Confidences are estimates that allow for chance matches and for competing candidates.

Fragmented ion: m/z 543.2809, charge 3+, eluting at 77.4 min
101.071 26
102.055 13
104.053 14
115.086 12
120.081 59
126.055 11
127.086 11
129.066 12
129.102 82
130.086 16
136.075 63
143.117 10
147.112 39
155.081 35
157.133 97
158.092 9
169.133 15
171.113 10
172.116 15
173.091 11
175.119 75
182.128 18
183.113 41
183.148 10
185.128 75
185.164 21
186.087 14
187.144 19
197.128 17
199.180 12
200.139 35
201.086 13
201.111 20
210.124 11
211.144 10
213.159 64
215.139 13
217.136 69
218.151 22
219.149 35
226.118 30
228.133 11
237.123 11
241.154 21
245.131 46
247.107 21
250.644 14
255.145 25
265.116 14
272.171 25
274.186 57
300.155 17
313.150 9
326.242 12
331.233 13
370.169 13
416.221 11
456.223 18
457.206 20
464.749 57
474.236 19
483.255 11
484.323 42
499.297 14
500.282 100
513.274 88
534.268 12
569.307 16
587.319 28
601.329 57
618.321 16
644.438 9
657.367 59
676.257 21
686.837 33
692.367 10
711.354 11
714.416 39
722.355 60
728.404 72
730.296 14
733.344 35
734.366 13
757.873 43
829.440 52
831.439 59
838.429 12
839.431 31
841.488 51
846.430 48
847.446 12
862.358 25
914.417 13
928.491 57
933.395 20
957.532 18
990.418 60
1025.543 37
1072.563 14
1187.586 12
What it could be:
* LAAGQDDKDITPEVR [99%]
Modifications: none
Theoretical neutral mass: 1626.8213 Da
Matched intensity: 28%
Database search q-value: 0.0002
Source protein: Phospholipid/glycerol acyltransferase domain-containing protein (VC_A0921, Q9KL28)
Residues: 328-342
Taxon: Vibrio cholerae
Ions assigned: 175.12 -> y1 +R; 274.19 -> y2 +V; 500.28 -> y4 +PE; 250.64 -> y4++; 601.33 -> y5 +T; 714.42 -> y6 +I; 829.44 -> y7 +D; 957.53 -> y8 +K; 1072.56 -> y9 +D; 1187.59 -> y10 +D; 686.84 -> y12++ +GQ; 722.36 -> y13++ +A; 757.87 -> y14++ +A; 185.13 -> b2 +LA; 914.42 -> b9; 158.09 -> y1-NH3; 483.26 -> y4-NH3; 157.13 -> a2; 101.07 -> imm Q; 102.06 -> imm E

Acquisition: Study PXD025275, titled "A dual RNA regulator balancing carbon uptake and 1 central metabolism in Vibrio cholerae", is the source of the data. The sample analysed here came from Vibrio cholerae O1 biovar El Tor str. N16961. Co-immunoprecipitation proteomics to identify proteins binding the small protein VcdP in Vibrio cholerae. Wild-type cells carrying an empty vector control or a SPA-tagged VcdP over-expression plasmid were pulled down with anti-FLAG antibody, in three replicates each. The sample: material: cell lysate immunoprecipitate; genotype: wild type with SPA-tagged vcdP over-expression plasmid; treatment: anti-FLAG pull-down; medium: LB; time: mid-log phase. The digest was prepared with trypsin. Measured on Q Exactive Plus (HCD).